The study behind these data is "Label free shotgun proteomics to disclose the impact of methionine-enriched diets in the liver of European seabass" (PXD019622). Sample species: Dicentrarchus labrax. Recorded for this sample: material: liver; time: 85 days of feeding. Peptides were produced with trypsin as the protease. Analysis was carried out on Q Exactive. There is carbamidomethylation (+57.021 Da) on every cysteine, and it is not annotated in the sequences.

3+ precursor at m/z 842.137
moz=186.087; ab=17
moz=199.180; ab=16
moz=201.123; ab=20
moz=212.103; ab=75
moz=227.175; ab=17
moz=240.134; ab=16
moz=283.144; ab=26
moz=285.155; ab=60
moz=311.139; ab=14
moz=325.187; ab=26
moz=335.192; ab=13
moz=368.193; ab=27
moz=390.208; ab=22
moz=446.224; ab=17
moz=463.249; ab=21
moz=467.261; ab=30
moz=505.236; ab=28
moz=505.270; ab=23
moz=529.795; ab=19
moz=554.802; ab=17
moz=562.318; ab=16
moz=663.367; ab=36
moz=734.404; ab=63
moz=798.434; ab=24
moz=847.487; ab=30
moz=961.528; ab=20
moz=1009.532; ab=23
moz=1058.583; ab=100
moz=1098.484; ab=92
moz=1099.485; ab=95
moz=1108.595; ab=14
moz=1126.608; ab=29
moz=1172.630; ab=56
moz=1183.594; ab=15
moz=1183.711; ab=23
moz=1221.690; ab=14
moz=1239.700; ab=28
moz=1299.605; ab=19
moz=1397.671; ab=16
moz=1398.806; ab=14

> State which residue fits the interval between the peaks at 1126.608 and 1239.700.
The peaks are 113.092 apart, matching leucine or isoleucine (L/I) with residue mass 113.084.

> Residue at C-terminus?
K, lysine.

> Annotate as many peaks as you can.
335.192: y3 +TSK, 463.249: y4 +Q, 562.318: y5 +V, 663.367: y6 +T, 734.404: y7 +A, 847.487: y8 +I, 961.528: y9 +N, 1058.583: y10 +P, 529.795: y10++, 1172.630: y11 +N, 1398.806: y13 +LI, 798.434: b7, 1126.608: b10 +QTV, 1239.700: b11 +L, 446.224: y4-NH3, 1009.532: b9-H2O, 505.270: b9-H2O++, 1108.595: b10-H2O, 554.802: b10-H2O++, 1221.690: b11-H2O, 199.180: int LI-CO, 201.123: int TV, 212.103: int NP, 227.175: int LI, 325.187: int INP

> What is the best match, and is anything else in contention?
#1 ALKEENIQTVLINPNIATVQTSK | 0.99